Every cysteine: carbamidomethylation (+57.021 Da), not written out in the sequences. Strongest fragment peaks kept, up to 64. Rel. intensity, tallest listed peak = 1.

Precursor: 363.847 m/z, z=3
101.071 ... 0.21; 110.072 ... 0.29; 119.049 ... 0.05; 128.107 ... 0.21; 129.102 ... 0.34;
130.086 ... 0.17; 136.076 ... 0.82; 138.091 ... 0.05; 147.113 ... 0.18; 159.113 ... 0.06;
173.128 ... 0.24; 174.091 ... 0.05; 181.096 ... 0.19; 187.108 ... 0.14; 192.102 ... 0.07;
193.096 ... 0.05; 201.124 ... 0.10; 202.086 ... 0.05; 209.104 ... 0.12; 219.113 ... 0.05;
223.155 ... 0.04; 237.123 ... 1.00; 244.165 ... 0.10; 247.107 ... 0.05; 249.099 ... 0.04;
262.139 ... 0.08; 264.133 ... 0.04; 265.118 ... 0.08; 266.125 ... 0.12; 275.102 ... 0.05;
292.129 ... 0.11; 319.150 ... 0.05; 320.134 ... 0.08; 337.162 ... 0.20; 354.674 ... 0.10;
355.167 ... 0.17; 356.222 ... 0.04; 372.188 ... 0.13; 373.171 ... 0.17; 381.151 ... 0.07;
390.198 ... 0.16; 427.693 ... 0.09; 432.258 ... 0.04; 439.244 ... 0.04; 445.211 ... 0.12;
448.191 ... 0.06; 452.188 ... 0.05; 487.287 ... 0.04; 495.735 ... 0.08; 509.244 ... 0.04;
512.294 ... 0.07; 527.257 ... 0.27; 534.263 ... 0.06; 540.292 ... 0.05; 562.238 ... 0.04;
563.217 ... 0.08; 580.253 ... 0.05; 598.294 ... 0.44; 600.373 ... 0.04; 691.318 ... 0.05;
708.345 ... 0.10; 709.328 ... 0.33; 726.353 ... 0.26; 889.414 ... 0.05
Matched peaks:
* 101.071 = imm(Q)
* 110.072 = imm(H)
* 129.102 = y1-18
* 130.086 = y1-17
* 136.076 = imm(Y)
* 147.113 = y1
* 173.128 = a2
* 201.124 = b2
* 209.104 = AH internal
* 237.123 = TY-28 internal
* 247.107 = TY-18 internal
* 262.139 = y2
* 264.133 = y4^2
* 265.118 = TY internal
* 266.125 = HQ internal
* 292.129 = YQ internal
* 337.162 = QAH internal
* 354.674 = y6-18^2
* 355.167 = y6-17^2
* 372.188 = y3-18
* 373.171 = y3-17
* 381.151 = HQD internal
* 390.198 = y3
* 445.211 = y7^2
* 452.188 = AHQD internal
* 495.735 = y8^2
* 509.244 = y4-18
* 527.257 = y4
* 598.294 = y5
* 708.345 = y6-18
* 709.328 = y6-17
* 726.353 = y6
* 889.414 = y7
Suggested sequence: VTYQAHQDK
Match confidence: 99%
Other contenders: -
PTMs: none
Explained intensity: 77%
From protein: Microsomal triglyceride transfer protein large subunit (MTTP, P55157)
Location: 176-184
Organism: Homo sapiens

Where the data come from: Sample species: Homo sapiens. The sample: method: Q Exactive, LC-MS/MS. The digesting enzyme was trypsin. Precursor fragmentation: HCD.